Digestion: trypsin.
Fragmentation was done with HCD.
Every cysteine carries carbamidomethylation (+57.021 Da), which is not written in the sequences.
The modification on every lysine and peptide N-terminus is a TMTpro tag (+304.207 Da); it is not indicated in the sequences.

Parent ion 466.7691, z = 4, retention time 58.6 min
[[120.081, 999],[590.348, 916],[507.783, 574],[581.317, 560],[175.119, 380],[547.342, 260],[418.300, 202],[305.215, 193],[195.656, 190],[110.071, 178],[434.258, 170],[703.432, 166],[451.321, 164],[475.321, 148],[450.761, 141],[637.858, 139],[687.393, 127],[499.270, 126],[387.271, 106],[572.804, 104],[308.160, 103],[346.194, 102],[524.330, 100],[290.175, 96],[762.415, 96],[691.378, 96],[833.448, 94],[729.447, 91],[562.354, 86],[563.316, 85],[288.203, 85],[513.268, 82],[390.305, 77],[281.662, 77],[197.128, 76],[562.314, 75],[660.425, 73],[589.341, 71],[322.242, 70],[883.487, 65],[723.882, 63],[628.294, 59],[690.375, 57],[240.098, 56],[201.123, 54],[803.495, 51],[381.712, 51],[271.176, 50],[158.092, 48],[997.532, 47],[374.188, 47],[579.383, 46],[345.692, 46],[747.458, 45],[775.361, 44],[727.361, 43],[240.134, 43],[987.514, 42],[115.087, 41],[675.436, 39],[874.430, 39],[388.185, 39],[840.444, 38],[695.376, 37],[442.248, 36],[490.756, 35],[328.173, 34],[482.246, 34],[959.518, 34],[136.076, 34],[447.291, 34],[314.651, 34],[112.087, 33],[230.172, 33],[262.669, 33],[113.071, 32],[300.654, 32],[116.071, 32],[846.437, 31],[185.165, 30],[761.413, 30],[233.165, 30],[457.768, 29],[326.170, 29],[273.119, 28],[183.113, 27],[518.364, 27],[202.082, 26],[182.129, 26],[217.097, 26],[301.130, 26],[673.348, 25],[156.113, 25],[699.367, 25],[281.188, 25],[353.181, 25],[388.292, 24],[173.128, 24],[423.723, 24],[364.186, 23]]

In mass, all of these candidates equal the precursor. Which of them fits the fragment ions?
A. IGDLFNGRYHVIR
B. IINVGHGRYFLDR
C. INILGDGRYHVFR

Answer: A, IGDLFNGRYHVIR. The b and y ion matches total 17 for A, 4 for B and 3 for C.

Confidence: confident
Marked peaks:
  110.071 imm. H
  112.087 imm. R-NH3
  120.081 imm. F
  136.076 imm. Y
  158.092 y1-NH3
  175.119 y1
  262.669 y4^2
  271.176 y2-NH3
  288.203 y2
  301.130 int. YH
  305.215 cleaved tag
  328.173 int. NGR
  387.271 y3
  390.305 a1
  418.300 b1
  442.248 y7-NH3^2
  450.761 y7^2
  475.321 b2
  499.270 y8-NH3^2
  507.783 y8^2
  524.330 y4
  562.354 a3
  572.804 y9-NH3^2
  581.317 y9^2
  589.341 b8^2
  590.348 b3
  637.858 y10^2
  675.436 a4
  687.393 y5
  695.376 y11^2
  703.432 b4
  723.882 y12^2
  883.487 y7-NH3
  997.532 y8-NH3